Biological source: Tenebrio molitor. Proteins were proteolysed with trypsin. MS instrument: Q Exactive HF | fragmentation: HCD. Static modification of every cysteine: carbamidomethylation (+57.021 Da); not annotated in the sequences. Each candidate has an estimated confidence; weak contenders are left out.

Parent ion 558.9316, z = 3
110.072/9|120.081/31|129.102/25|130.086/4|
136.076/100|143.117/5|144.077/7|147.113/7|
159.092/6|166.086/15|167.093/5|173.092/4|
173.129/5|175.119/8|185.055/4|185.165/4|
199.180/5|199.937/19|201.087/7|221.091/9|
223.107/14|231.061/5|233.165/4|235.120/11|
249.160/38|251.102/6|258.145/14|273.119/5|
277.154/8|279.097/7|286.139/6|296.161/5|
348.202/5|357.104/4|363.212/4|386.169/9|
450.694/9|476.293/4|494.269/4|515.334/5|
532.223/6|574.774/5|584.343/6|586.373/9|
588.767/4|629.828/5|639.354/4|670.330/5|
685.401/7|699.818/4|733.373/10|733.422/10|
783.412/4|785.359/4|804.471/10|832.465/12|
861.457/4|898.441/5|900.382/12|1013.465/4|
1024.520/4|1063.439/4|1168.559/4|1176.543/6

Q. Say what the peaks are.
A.
- y_1, 166.086
- y_2, 223.107
- y_3, 386.169
- y_6, 733.373
- y_7, 861.457
- y_8, 1024.520
- y_10, 1168.559
- y_12^2, 699.818
- b_2, 277.154
- b_10, 1176.543
- b_10^2, 588.767
- a_2, 249.160
- internal YG, 221.091
- internal DD, 231.061
- internal PH, 235.120
- internal SY, 251.102
- internal YD, 279.097
- internal PHI, 348.202
- internal KPH, 363.212
- internal KPHI, 476.293
- imm(H), 110.072
- imm(F), 120.081
- imm(Y), 136.076

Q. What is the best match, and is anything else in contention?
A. LYDDGSYKPHIYGF (confidence 99%)

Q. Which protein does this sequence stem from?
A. Cuticle structural protein PCP9.2, post-ecdysial (Q7M478), residues 79 to 92.

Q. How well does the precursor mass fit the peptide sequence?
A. m/z (calc) = 558.9315; error = +0.2 ppm.